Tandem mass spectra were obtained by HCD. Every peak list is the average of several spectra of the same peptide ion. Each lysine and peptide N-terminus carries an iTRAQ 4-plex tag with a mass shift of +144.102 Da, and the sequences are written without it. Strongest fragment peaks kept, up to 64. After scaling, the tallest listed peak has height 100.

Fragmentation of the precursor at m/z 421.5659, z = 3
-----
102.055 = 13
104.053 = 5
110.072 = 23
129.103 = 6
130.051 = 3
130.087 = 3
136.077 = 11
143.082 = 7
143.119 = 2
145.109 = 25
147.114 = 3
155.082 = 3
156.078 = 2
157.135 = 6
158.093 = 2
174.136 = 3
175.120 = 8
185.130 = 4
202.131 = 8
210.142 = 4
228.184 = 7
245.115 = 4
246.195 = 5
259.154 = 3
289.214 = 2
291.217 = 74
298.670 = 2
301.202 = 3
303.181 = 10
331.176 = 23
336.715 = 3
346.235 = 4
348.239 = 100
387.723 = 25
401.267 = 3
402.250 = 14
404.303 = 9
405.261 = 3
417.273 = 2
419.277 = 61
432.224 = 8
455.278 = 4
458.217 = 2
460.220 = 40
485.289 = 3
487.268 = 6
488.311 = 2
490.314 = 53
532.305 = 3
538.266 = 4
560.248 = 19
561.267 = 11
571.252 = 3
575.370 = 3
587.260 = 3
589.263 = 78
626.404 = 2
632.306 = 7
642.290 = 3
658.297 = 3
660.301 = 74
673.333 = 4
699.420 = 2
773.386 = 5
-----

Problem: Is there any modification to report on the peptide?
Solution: No, there is none to report.

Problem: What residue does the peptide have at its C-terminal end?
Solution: Lysine [K].

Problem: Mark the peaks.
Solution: 291.22: y1, 348.24: y2, 419.28: y3, 210.14: y3²⁺, 490.31: y4, 202.13: b1, 331.18: b2, 460.22: b3, 589.26: b4, 660.30: b5, 773.39: b6, 401.27: y3-H2O, 571.25: b4-H2O, 642.29: b5-H2O, 174.14: a1, 303.18: a2, 432.22: a3, 561.27: a4, 632.31: a5, 143.08: internal AA, 157.14: internal AI-CO, 185.13: internal AI, 102.06: imm(E), 145.11: whole tag

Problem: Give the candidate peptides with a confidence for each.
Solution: GEEEAIAAGK
Assignment confidence: 99%

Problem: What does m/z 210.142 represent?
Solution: Identity of m/z 210.142: y3²⁺ - the last 3 residues (AGK), charge 2+.

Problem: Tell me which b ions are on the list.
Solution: b1, b2, b3, b4, b5 and b6.

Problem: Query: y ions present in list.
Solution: y1, y2, y3 and y4.